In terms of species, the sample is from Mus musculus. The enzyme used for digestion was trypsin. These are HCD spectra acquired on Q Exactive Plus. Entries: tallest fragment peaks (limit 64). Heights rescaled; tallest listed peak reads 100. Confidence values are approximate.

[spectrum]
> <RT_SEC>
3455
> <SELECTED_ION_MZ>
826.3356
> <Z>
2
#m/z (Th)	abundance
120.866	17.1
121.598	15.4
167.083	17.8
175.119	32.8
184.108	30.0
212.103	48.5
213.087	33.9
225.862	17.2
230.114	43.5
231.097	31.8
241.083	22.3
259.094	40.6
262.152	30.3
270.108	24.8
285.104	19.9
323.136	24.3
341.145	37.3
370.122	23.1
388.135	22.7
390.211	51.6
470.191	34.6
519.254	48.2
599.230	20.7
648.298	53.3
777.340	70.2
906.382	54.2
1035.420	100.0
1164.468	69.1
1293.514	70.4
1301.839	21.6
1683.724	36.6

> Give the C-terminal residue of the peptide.
R (arginine).

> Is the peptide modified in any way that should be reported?
No reportable modification.

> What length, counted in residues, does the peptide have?
The peptide is 14 residues long.

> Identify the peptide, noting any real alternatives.
AGTEEEEEEEEQSR (99%)

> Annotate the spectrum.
[(175.119, "y1"), (212.103, "b3-H2O"), (213.087, "int. TE-H2O"), (230.114, "b3"), (231.097, "int. TE"), (241.083, "int. EE-H2O"), (259.094, "int. EE"), (262.152, "y2"), (341.145, "b4-H2O"), (370.122, "int. EEE-H2O"), (388.135, "int. EEE"), (390.211, "y3"), (470.191, "b5-H2O"), (519.254, "y4"), (599.230, "b6-H2O"), (648.298, "y5"), (777.340, "y6"), (906.382, "y7"), (1035.420, "y8"), (1164.468, "y9"), (1293.514, "y10")]

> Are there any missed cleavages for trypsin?
No.

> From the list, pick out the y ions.
y1, y2, y3, y4, y5, y6, y7, y8, y9 and y10.

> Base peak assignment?
The ion at m/z 1035.420 is y8, corresponding to the last 8 residues (EEEEEQSR), charge 1+.